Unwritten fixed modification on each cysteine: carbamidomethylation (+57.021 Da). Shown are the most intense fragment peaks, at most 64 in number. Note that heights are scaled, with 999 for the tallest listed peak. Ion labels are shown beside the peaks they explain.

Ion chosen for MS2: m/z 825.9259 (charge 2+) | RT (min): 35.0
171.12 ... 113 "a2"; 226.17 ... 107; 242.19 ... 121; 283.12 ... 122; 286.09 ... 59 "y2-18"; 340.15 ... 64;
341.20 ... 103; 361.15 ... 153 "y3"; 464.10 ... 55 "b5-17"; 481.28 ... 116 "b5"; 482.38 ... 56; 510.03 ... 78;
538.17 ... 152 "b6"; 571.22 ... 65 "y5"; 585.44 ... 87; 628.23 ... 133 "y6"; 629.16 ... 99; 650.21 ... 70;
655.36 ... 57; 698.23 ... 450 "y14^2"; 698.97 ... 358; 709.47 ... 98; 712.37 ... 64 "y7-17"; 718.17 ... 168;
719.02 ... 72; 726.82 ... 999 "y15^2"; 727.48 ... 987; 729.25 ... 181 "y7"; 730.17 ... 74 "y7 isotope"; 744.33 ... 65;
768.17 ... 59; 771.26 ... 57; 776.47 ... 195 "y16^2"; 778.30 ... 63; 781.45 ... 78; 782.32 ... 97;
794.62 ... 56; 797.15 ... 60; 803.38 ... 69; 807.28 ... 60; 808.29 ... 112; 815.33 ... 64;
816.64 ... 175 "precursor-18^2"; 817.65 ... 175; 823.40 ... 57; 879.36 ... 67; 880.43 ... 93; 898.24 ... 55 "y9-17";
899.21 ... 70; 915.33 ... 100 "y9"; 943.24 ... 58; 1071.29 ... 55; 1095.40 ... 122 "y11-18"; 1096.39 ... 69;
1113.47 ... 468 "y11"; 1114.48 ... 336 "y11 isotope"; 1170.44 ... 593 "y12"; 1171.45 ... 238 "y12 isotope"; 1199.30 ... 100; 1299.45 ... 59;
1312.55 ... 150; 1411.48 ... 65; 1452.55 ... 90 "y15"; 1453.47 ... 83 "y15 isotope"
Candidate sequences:
#1 VVGPQGPTGETGPIGER [confident]
Elemental formula: C70H115N21O25 | Calculated mass: 1649.8373 Da | Mass error: -0.0 ppm | Matched intensity: 53% | Neutral mass: 1649.837 Da | Peptide ends: one end was not made by the enzyme

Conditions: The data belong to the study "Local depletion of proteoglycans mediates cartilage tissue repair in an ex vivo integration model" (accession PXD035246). The sample was prepared from Sus scrofa domesticus. Recorded for this sample: material: articular cartilage explant; medium: SILAC DMEM with 10% dialyzed FBS, heavy arginine and lysine. The peptides come from proteins digested with trypsin. Precursors were fragmented using HCD; instrument: Orbitrap Fusion Lumos. Expect fragment mass errors of up to 0.5 m/z.